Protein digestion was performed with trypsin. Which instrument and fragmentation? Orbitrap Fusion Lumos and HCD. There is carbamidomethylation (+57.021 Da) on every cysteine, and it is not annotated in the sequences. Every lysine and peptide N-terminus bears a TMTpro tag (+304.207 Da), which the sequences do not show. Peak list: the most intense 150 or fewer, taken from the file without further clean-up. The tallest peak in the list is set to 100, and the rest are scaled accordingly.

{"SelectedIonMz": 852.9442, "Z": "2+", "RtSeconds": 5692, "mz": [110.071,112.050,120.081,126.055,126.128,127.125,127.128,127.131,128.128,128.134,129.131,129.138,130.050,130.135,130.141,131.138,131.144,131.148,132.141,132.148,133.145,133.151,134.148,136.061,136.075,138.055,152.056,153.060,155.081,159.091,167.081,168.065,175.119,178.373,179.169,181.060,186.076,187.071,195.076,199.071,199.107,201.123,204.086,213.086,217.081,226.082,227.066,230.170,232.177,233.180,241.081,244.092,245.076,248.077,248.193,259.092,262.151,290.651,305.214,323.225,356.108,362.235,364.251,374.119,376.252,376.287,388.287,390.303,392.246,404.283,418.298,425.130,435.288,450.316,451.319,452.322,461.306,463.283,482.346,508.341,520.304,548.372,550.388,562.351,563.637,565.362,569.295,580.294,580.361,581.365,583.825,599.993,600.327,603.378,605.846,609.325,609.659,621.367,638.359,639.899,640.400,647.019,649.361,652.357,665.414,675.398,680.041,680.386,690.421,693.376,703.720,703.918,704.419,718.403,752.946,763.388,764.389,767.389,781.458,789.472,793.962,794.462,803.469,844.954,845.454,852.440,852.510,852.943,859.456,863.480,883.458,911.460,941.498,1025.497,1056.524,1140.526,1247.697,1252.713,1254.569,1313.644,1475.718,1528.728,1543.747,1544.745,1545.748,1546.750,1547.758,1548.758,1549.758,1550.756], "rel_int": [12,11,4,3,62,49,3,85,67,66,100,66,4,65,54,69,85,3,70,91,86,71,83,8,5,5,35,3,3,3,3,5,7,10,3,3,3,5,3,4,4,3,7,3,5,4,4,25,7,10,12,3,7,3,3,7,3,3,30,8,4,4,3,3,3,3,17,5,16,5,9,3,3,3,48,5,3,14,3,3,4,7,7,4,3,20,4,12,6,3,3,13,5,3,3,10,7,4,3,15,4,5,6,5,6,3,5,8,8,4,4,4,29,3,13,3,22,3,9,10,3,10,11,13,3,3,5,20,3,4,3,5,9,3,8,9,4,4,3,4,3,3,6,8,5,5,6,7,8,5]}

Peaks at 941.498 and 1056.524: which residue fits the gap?
The two peaks differ by 115.026; this matches aspartate (D), residue mass 115.027.

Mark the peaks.
451.319 → y1
565.362 → y2
680.386 → y3
941.498 → y5
1056.524 → y6
1313.644 → y8
392.246 → b1
463.283 → b2
649.361 → b3
764.389 → b4
911.460 → b5
1025.497 → b6
1140.526 → b7
1254.569 → b8
364.251 → a1
435.288 → a2
621.367 → a3
883.458 → a5
852.943 → parent++
120.081 → imm. F
159.091 → imm. W
305.214 → cleaved tag
126.128 → reporter ion
127.125 → reporter ion
127.128 → reporter ion
127.131 → reporter ion
128.128 → reporter ion
128.134 → reporter ion
129.131 → reporter ion
129.138 → reporter ion
130.135 → reporter ion
130.141 → reporter ion
131.138 → reporter ion
131.144 → reporter ion
131.148 → reporter ion
132.141 → reporter ion
132.148 → reporter ion
133.145 → reporter ion
133.151 → reporter ion
134.148 → reporter ion
452.322 → y1 isotope

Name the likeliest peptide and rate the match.
SAWDFNDNK (secure)